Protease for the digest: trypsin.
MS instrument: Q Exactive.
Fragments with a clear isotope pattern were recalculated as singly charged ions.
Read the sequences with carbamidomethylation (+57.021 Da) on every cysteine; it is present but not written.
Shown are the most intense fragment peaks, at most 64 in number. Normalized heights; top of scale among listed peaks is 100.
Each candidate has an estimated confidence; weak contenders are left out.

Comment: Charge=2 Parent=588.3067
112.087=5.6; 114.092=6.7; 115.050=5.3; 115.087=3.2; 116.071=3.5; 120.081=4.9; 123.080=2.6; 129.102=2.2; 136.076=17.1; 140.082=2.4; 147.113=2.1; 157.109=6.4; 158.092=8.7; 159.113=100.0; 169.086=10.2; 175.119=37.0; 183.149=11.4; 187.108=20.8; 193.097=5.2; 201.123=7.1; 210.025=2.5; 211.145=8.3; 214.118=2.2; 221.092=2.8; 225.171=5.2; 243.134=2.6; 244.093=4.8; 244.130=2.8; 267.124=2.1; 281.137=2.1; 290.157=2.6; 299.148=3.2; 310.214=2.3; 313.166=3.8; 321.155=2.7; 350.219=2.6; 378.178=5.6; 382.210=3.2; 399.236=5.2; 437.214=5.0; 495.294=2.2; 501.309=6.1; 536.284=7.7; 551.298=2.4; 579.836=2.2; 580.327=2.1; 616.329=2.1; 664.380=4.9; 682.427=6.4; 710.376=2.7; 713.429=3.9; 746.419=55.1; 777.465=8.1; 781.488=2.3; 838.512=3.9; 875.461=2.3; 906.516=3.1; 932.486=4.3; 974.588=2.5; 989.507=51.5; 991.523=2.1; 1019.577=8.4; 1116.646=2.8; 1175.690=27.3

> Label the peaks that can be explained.
175.119 = y1, 437.214 = y3, 536.284 = y4, 746.419 = y6, 875.461 = y7, 932.486 = y8, 989.507 = y9, 187.108 = b2, 244.130 = b3, 157.109 = y1-H2O, 158.092 = y1-NH3, 159.113 = a2, 115.050 = int. GG, 183.149 = int. PI-CO, 211.145 = int. PI, 214.118 = int. VGG, 244.093 = int. GGQ[Deamidated], 310.214 = int. PIV, 112.087 = Imm-R-NH3, 120.081 = Imm-F

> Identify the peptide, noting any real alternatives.
1. SVGGQ[Deamidated]PIVFDR	high, 99%